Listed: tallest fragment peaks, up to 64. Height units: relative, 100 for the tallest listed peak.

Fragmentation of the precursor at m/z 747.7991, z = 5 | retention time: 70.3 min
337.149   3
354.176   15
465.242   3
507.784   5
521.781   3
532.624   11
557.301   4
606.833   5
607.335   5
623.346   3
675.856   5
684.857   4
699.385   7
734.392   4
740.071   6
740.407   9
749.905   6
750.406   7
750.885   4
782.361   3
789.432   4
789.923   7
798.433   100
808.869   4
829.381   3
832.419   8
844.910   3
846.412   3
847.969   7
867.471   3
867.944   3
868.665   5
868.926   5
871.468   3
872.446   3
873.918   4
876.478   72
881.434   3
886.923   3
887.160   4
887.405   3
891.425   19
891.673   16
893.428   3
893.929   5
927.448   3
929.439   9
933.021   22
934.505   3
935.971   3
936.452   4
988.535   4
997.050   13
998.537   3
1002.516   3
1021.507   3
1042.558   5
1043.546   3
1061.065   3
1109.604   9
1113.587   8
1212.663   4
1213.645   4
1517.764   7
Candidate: LEGEFKQPIAVSSMPQQIGVPTSSLTQVVHSAGRR
Chance of being right: 90%
Modified residues: none
Formula: C162H268N48O51S
Error: +0.5 ppm
Share of listed intensity explained: 71%
Bonds covered: 13 of 34
Protein match: Serine/threonine-protein kinase WNK1 (Wnk1, P83741)
Location: 1218-1252
Protein's organism: Mus musculus
Measured neutral mass: 3733.959 Da
Marked peaks:
699.385 → y13^2
749.905 → y14^2
798.433 → y15^2
532.624 → y15^3
847.969 → y16^2
876.478 → y17^2
933.021 → y18^2
997.050 → y19^2
1109.604 → y21^2
740.071 → y21^3
832.419 → b7
465.242 → b8^2
1042.558 → b9
521.781 → b9^2
1113.587 → b10
557.301 → b10^2
1212.663 → b11
606.833 → b11^2
1517.764 → b14
935.971 → b17^2
789.432 → y15-H2O^2
789.923 → y15-NH3^2
867.471 → y17-H2O^2
988.535 → y19-NH3^2
684.857 → b13-H2O^2
354.176 → int(PQQ)
623.346 → int(PQQIGV)
607.335 → b11^2 isotope
740.407 → y21^3 isotope
750.406 → y14^2 isotope

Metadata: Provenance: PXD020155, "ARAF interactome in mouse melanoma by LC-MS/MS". Source organism: Mus musculus. Enzyme used for proteolysis: trypsin. Mass spectrometer Q Exactive HF-X, fragmentation HCD.